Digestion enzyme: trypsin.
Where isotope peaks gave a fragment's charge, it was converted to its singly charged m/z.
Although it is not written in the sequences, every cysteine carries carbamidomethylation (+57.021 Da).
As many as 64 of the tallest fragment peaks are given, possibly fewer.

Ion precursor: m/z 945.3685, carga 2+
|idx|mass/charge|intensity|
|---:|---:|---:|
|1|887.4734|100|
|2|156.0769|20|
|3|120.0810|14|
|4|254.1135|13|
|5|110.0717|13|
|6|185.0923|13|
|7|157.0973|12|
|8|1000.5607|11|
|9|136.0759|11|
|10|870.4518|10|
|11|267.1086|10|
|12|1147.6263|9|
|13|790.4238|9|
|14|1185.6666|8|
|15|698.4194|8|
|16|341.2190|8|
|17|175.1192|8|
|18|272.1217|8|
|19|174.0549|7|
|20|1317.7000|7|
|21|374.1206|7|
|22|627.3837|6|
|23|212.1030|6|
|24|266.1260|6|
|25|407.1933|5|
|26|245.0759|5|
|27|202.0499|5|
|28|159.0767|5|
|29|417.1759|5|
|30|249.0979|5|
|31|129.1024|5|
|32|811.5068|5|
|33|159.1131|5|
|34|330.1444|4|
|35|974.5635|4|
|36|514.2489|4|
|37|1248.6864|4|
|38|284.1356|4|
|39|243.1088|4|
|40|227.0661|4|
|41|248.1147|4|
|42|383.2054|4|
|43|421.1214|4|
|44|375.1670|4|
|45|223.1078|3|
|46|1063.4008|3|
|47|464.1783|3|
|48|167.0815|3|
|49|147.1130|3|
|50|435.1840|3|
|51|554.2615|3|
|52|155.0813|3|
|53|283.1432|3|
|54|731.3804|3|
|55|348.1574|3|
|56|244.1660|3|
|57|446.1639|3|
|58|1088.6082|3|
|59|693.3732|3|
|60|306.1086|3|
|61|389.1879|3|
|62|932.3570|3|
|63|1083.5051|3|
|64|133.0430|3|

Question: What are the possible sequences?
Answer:
* SPSYFNMMECEMVQH, probability 99%

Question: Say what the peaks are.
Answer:
m/z 156.0769: y1
m/z 284.1356: y2
m/z 383.2054: y3
m/z 514.2489: y4
m/z 932.3570: y7
m/z 1063.4008: y8
m/z 185.0923: b2
m/z 272.1217: b3
m/z 435.1840: b4
m/z 266.1260: y2-H2O
m/z 267.1086: y2-NH3
m/z 167.0815: b2-H2O
m/z 254.1135: b3-H2O
m/z 417.1759: b4-H2O
m/z 157.0973: a2
m/z 407.1933: a4
m/z 330.1444: int PSY-H2O
m/z 348.1574: int PSY
m/z 421.1214: int MEC
m/z 110.0717: immonium H
m/z 120.0810: immonium F
m/z 133.0430: immonium C(cam)
m/z 136.0759: immonium Y